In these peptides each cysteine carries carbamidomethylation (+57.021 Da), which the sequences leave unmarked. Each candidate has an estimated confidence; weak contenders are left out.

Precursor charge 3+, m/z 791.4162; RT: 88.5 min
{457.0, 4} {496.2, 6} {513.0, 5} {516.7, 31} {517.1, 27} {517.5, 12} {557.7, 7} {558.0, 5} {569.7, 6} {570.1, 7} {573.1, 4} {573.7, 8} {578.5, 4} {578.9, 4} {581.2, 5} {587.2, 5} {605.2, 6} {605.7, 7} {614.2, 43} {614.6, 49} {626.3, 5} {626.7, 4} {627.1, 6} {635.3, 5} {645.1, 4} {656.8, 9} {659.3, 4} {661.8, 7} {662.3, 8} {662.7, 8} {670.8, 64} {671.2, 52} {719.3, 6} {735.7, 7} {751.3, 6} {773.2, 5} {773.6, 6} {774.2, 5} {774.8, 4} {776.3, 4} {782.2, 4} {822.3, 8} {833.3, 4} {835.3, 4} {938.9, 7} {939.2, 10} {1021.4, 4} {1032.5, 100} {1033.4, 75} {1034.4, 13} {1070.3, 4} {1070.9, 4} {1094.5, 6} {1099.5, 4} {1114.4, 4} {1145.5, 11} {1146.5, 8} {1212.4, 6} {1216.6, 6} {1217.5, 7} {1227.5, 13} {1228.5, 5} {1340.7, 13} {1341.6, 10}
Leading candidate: KAEQLALDESAALPIYYYVSK - 99%
Mods: none
Chemical formula: C110H170N24O34
Precursor mass error: -1.8 ppm
Share of listed intensity explained: 55%
Bond coverage: 7 of 20
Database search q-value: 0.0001
Residues whose order the peaks leave open: K1-A11, Y18-K21
Assigned peaks:
496.2: y_4
659.3: y_5
822.3: y_6
1032.5: y_8
516.7: y_8 2+
1145.5: y_9
573.7: y_9 2+
1216.6: y_10
1227.5: b_12
614.6: b_12 2+
1340.7: b_13
670.8: b_13 2+
719.3: b_14 2+
939.2: b_17 2+
662.3: b_13-NH3 2+ or b_13-H2O 2+
1033.4: y_8 isotope
1146.5: y_9 isotope
1228.5: b_12 isotope
1341.6: b_13 isotope

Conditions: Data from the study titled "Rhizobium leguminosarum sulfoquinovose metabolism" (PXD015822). The biological material was derived from Rhizobium cf. leguminosarum. Recorded for this sample: material: whole cell lysate; treatment: sulfoquinovose. The proteins underwent trypsin digestion. The measurements used LTQ Orbitrap Elite as the mass spectrometer and CID for fragmentation. Expect fragment mass errors of up to 0.5 m/z.